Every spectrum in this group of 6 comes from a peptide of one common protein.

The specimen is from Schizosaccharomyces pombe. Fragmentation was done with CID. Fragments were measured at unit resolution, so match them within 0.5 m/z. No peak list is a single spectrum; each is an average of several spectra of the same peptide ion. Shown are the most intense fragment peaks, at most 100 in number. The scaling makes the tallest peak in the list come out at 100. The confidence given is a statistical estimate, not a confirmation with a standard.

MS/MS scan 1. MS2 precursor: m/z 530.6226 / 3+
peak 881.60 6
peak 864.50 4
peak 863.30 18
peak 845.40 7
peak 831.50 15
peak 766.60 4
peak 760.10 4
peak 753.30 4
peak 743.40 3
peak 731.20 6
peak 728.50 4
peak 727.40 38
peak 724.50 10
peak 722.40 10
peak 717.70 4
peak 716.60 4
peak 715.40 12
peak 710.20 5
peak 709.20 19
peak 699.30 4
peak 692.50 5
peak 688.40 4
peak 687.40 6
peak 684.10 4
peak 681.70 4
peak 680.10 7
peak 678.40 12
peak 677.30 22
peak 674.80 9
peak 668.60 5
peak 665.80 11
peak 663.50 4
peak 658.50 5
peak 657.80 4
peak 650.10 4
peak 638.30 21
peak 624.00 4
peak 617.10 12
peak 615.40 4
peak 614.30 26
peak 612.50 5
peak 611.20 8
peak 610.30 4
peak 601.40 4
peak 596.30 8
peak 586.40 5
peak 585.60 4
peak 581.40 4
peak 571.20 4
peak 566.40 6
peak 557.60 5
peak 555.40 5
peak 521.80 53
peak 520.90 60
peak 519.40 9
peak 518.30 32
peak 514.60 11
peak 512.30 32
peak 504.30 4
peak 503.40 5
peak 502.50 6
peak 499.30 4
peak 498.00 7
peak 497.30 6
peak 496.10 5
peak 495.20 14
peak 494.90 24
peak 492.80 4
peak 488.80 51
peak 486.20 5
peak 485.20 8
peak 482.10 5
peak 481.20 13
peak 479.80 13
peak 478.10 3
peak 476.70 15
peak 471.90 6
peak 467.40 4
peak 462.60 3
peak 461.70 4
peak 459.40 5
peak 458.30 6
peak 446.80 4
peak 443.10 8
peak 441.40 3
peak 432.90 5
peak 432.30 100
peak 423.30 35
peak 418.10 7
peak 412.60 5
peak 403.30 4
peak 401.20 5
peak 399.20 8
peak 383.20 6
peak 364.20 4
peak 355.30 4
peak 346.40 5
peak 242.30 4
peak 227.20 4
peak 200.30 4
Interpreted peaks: [(638.30, "y6"), (709.20, "y7 +A"), (863.30, "y9 +PG"), (432.30, "y9 2+"), (488.80, "y10 2+ +L"), (674.80, "y14 2+"), (724.50, "y15 2+ +V"), (614.30, "b7"), (727.40, "b8 +L"), (476.70, "b11 2+ +PGA"), (722.40, "b16 2+"), (423.30, "y9-H2O 2+"), (665.80, "y14-H2O 2+"), (715.40, "y15-H2O 2+"), (596.30, "b7-H2O"), (615.40, "b7 isotope"), (710.20, "y7 isotope"), (728.50, "b8 isotope")]
Peptide candidates:
1. AAVSEGVLPGAGTSFVK	0.99

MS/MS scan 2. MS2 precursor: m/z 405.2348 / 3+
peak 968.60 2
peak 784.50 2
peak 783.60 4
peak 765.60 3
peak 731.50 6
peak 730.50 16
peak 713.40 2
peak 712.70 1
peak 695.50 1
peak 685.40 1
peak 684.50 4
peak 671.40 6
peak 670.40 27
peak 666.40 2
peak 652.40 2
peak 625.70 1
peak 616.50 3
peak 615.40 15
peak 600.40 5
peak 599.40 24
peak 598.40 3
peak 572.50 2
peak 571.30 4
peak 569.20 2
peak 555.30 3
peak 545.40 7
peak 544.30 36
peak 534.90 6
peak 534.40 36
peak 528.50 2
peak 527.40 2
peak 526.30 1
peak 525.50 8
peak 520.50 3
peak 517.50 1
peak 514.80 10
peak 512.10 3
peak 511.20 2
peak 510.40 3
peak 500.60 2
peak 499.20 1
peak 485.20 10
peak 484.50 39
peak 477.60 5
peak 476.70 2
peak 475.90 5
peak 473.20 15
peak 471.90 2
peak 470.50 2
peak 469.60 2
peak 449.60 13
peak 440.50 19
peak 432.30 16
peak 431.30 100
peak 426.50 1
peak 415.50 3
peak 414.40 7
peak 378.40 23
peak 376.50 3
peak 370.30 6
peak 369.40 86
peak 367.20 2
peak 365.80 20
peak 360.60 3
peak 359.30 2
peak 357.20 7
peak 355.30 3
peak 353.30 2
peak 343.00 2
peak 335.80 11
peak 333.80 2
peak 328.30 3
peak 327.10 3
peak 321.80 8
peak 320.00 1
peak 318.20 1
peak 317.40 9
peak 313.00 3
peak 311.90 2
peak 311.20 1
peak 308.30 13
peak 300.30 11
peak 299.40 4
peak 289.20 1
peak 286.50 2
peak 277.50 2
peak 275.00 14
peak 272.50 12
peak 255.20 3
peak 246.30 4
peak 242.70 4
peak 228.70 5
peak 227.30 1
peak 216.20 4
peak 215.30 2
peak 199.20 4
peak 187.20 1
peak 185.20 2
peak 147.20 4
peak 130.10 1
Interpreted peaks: [(147.20, "y1 +K"), (246.30, "y2 +V"), (317.40, "y3 +A"), (431.30, "y4 +N"), (544.30, "y5 +L"), (615.40, "y6 +A"), (308.30, "y6 2+"), (730.50, "y7 +D"), (365.80, "y7 2+"), (484.50, "b4"), (599.40, "b5 +D"), (670.40, "b6 +A"), (335.80, "b6 2+"), (783.60, "b7 +L"), (449.60, "b8 2+ +N"), (485.20, "b9 2+ +A"), (534.40, "b10 2+ +V"), (255.20, "b2-NH3"), (440.50, "b8-H2O 2+"), (272.50, "y5 2+ or b2"), (300.30, "b5 2+ or y3-NH3"), (432.30, "y4 isotope"), (545.40, "y5 isotope"), (600.40, "b5 isotope"), (616.50, "y6 isotope"), (671.40, "b6 isotope"), (731.50, "y7 isotope"), (784.50, "b7 isotope")]
Peptide candidates:
1. DRIVDALNAVK	0.99

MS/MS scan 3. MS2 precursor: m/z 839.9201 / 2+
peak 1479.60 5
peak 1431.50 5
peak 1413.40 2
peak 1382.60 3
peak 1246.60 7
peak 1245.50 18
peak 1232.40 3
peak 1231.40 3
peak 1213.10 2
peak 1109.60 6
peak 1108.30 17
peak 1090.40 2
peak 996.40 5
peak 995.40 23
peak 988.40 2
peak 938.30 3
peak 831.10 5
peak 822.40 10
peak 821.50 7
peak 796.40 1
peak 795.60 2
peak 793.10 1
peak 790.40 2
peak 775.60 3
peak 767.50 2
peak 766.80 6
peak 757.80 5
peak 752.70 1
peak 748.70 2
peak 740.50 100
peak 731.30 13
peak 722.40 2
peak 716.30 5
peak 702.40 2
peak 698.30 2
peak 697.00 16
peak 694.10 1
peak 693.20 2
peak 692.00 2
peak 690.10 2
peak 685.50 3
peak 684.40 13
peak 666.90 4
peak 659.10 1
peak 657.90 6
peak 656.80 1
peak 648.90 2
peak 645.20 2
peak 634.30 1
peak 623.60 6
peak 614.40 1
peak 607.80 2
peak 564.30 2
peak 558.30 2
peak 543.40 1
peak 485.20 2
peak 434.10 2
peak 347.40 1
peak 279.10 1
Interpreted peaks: [(634.30, "y6"), (938.30, "y9 +SC(+57.02)G"), (995.40, "y10 +G"), (1108.30, "y11 +L"), (1245.50, "y12 +H"), (1382.60, "y13 +H"), (1479.60, "y14 +P"), (740.50, "y14 2+"), (434.10, "b4"), (684.40, "b6 +HL"), (1231.40, "b12"), (1431.50, "b14 +TV"), (716.30, "b14 2+"), (766.80, "b15 2+ +T"), (1090.40, "y11-H2O"), (731.30, "y14-H2O 2+"), (685.50, "b6 isotope"), (996.40, "y10 isotope"), (1246.60, "y12 isotope")]
Peptide candidates:
1. AQPHHLGSC(+57.02)GSVTVTK	0.99

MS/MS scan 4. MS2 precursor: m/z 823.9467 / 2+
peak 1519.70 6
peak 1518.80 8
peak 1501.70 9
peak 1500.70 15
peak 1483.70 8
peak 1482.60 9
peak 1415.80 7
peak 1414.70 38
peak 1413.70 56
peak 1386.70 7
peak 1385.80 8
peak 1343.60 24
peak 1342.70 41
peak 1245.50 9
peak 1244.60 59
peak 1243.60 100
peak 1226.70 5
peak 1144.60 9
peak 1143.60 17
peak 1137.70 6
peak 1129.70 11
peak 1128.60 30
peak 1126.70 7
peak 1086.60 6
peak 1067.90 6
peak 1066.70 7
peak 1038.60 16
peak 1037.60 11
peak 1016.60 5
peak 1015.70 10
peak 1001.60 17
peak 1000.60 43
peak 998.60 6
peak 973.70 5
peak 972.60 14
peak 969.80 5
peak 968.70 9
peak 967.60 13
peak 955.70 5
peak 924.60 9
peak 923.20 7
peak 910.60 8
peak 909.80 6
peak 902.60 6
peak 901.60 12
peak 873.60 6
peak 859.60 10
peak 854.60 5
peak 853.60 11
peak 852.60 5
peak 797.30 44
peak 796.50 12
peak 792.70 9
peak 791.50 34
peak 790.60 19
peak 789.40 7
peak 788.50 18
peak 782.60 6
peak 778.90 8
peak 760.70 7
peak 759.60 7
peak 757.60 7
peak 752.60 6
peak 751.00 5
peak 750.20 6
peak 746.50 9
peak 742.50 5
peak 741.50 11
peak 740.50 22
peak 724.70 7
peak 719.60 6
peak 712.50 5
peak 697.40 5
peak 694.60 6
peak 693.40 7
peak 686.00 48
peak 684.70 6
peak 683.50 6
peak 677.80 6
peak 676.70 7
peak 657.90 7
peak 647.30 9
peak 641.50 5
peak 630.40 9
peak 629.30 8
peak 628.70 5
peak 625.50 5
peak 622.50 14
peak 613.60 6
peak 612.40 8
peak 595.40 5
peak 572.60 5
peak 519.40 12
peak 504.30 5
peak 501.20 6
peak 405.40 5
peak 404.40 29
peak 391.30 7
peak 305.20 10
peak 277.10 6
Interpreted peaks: [(305.20, "y3 +ASK"), (404.40, "y4 +V"), (519.40, "y5 +D"), (647.30, "y6 +Q"), (746.50, "y7 +V"), (859.60, "y8 +L"), (1015.70, "y9 +R"), (1086.60, "y10 +A"), (1143.60, "y11 +G"), (686.00, "y13 2+ +NL"), (277.10, "b2 +FE"), (391.30, "b3 +N"), (504.30, "b4 +L"), (788.50, "b7 +GAR"), (901.60, "b8 +L"), (1000.60, "b9 +V"), (1128.60, "b10 +Q"), (1243.60, "b11 +D"), (622.50, "b11 2+"), (1342.70, "b12 +V"), (1413.70, "b13 +A"), (1500.70, "b14 +S"), (630.40, "y6-NH3"), (998.60, "y9-NH3"), (1126.70, "y11-NH3"), (1226.70, "b11-NH3"), (972.60, "a9"), (629.30, "y6-H2O or y12 2+"), (405.40, "y4 isotope"), (789.40, "b7 isotope"), (902.60, "b8 isotope"), (1001.60, "b9 isotope"), (1016.60, "y9 isotope"), (1129.70, "b10 isotope"), (1144.60, "y11 isotope"), (1244.60, "b11 isotope"), (1343.60, "b12 isotope"), (1414.70, "b13 isotope"), (1501.70, "b14 isotope")]
Peptide candidates:
1. FENLGARLVQDVASK	0.99

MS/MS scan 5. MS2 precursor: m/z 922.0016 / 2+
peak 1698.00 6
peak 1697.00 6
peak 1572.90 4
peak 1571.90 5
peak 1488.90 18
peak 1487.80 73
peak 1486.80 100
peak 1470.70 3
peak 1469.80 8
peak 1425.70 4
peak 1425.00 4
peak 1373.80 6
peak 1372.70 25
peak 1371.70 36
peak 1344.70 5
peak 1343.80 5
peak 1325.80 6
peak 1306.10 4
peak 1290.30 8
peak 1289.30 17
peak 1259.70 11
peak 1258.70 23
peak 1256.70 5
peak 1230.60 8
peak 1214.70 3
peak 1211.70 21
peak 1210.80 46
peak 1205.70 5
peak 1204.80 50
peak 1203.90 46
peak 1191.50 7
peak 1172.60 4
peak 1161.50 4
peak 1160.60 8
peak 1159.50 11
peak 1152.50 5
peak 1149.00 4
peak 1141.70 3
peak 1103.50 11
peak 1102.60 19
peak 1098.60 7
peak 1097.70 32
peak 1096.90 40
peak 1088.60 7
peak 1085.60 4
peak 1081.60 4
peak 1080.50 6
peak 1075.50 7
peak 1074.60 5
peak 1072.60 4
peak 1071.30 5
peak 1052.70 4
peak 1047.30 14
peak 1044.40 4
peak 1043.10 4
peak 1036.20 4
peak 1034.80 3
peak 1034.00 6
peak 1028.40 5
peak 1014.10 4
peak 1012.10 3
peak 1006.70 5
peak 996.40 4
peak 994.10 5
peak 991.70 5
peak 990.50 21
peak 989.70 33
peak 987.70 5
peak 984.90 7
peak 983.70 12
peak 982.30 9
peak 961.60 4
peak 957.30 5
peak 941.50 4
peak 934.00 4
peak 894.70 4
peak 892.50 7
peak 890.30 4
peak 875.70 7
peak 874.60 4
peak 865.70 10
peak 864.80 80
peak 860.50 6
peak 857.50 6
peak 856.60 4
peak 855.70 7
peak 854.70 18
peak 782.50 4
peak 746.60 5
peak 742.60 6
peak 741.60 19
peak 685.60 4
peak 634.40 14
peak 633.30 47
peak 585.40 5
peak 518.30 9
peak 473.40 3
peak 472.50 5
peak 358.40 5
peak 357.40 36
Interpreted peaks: [(357.40, "y3 +PLK"), (472.50, "y4 +D"), (585.40, "y5 +L"), (741.60, "y7 +GV"), (854.70, "y8 +I"), (983.70, "y9 +E"), (1097.70, "y10 +N"), (1210.80, "y11 +L"), (1325.80, "y12 +D"), (1425.00, "y13 +V"), (1571.90, "y14 +F"), (864.80, "y15 2+ +R"), (518.30, "b4"), (633.30, "b5 +D"), (746.60, "b6 +L"), (860.50, "b7 +N"), (989.70, "b8 +E"), (1102.60, "b9 +I"), (1159.50, "b10 +G"), (1258.70, "b11 +V"), (1371.70, "b12 +L"), (1486.80, "b13 +D"), (1697.00, "b15 +PL"), (1085.60, "b9-NH3"), (1141.70, "b10-H2O"), (1469.80, "b13-NH3"), (1074.60, "a9"), (1343.80, "a12"), (358.40, "y3 isotope"), (634.40, "b5 isotope"), (742.60, "y7 isotope"), (855.70, "y8 isotope"), (1098.60, "y10 isotope"), (1103.50, "b9 isotope"), (1160.60, "b10 isotope"), (1211.70, "y11 isotope"), (1259.70, "b11 isotope"), (1372.70, "b12 isotope"), (1470.70, "b13-NH3 isotope"), (1487.80, "b13 isotope"), (1572.90, "y14 isotope"), (1698.00, "b15 isotope")]
Peptide candidates:
1. DRFVDLNEIGVLDPLK	0.99

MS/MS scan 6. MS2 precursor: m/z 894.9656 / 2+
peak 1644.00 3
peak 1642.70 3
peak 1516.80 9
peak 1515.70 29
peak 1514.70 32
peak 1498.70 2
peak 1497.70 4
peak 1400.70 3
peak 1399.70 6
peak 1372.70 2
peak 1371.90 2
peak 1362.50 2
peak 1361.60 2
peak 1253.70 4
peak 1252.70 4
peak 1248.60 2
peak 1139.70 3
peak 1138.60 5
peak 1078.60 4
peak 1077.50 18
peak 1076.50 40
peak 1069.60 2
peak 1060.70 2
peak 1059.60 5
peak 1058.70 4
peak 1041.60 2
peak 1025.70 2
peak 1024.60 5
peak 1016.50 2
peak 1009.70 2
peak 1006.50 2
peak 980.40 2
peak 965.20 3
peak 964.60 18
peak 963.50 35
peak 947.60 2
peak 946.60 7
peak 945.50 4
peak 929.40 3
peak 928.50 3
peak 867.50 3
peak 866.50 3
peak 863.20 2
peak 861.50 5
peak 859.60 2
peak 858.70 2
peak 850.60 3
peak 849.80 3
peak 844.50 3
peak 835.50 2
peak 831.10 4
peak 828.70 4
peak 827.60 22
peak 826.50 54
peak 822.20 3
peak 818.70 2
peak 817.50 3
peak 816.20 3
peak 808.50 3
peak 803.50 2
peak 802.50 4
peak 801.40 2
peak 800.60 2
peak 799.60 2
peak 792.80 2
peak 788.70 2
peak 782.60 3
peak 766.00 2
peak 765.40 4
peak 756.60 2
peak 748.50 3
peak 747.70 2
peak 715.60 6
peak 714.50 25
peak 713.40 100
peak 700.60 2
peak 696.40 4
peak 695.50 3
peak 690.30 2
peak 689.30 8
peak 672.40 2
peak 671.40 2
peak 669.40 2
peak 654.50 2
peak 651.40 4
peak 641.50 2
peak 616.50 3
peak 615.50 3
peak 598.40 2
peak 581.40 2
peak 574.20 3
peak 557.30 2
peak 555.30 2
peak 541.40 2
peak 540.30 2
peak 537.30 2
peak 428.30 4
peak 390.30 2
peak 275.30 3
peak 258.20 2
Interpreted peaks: [(275.30, "y2 +QK"), (390.30, "y3 +D"), (537.30, "y4 +F"), (651.40, "y5 +N"), (765.40, "y6 +N"), (866.50, "y7 +T"), (963.50, "y8 +P"), (1076.50, "y9 +I"), (1248.60, "y11 +GD"), (1361.60, "y12 +L"), (428.30, "b4"), (598.40, "b6 +LG"), (713.40, "b7 +D"), (826.50, "b8 +I"), (1024.60, "b10 +PT"), (1138.60, "b11 +N"), (1252.70, "b12 +N"), (1399.70, "b13 +F"), (1514.70, "b14 +D"), (1642.70, "b15 +Q"), (945.50, "y8-H2O"), (1059.60, "y9-NH3"), (581.40, "b6-NH3"), (695.50, "b7-H2O"), (696.40, "b7-NH3"), (808.50, "b8-H2O"), (1497.70, "b14-NH3"), (714.50, "b7 isotope"), (827.60, "b8 isotope"), (964.60, "y8 isotope"), (1025.70, "b10 isotope"), (1060.70, "y9-NH3 isotope"), (1077.50, "y9 isotope"), (1139.70, "b11 isotope"), (1253.70, "b12 isotope"), (1362.50, "y12 isotope"), (1400.70, "b13 isotope"), (1498.70, "b14-NH3 isotope"), (1515.70, "b14 isotope")]
Peptide candidates:
1. ASLRLGDIPTNNFDQK	0.99

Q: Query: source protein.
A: Heat shock protein 60, mitochondrial (hsp60, Q09864).

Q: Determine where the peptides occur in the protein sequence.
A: FENLGARLVQDVASK (97-111), AQPHHLGSCGSVTVTK (343-358), DRIVDALNAVK (426-436), AAVSEGVLPGAGTSFVK (437-453), ASLRLGDIPTNNFDQK (454-469), DRFVDLNEIGVLDPLK (518-533).

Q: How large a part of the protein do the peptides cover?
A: 16% of the protein: 91 of 582 residues.